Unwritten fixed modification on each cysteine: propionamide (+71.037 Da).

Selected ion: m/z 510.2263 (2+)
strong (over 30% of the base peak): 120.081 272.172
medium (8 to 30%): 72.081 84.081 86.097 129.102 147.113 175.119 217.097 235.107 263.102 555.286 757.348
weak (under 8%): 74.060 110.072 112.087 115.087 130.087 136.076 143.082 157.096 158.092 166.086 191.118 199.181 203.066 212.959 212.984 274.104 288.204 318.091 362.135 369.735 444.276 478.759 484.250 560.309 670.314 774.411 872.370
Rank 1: FDSDAPDPR
Probability correct: 0.99
Formula: C43H62N12O17
Intensity explained: 59%
Backbone bonds with an ion: 7 of 8
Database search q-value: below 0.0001
Neutral mass: 1018.438 Da
Stretches of unproven order: P6-D7
Fragment assignments:
imm. R-NH3: 112.087
imm. F: 120.081
y1-NH3+: 158.092
y1+: 175.119
int DS: 203.066
a2+: 235.107
b2+: 263.102
y2+: 272.172
int SDA: 274.104
int DSD: 318.091
y4+: 484.250
y5+: 555.286
y6+: 670.314
y7+: 757.348
y8+: 872.370

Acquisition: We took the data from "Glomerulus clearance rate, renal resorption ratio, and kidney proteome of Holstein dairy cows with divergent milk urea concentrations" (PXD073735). Origin (species): Bos taurus. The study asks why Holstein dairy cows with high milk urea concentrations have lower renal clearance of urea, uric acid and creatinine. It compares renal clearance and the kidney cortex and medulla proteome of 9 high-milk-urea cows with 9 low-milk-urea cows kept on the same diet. Sample conditions: strain: German Holstein; material: kidney cortex and medulla; medium: total mixed ration, 15% crude protein. The peptides come from proteins digested with trypsin. Instrument for these spectra: Q Exactive HF.